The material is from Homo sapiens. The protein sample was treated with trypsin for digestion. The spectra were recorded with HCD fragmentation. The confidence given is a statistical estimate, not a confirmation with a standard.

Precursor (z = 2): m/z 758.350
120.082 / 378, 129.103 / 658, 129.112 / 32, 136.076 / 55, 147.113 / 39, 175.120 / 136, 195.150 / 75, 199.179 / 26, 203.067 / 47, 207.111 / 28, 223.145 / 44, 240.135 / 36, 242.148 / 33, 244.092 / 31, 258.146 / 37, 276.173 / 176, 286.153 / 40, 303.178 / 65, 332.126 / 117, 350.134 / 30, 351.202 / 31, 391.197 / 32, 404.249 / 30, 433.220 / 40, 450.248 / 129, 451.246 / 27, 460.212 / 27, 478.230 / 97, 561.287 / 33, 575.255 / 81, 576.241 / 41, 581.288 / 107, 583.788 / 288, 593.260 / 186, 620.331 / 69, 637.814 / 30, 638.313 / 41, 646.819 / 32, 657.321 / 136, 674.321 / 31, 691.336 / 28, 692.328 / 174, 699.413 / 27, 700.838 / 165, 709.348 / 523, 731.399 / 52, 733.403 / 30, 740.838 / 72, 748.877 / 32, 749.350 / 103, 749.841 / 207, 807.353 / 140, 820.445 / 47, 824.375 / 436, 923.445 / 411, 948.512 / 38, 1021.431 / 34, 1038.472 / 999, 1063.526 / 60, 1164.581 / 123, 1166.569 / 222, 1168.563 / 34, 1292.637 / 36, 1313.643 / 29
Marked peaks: 120.082 = imm. F, 175.120 = y1, 203.067 = b2, 244.092 = internal DQ, 276.173 = internal FK, 286.153 = y2-NH3, 303.178 = y2, 332.126 = b3-H2O, 350.134 = b3, 391.197 = internal FKD, 433.220 = y3-NH3, 450.248 = y3, 478.230 = b4, 581.288 = y4, 583.788 = y9++, 593.260 = b5, 657.321 = y10++, 674.321 = b6-H2O, 692.328 = b6, 700.838 = y11++, 709.348 = y5, 749.350 = precursor-H2O++, 749.841 = precursor-NH3++, 807.353 = b7, 824.375 = y6, 923.445 = y7, 1038.472 = y8, 1166.569 = y9, 1313.643 = y10
Best match: N[Deamidated]SFKDVDQMFQR
Certainty: secure
Other contenders: n/a
Chemical formula: C65H98N18O22S; Calculated monoisotopic mass: 1514.6824 Da; Backbone bonds with an ion: 11 of 11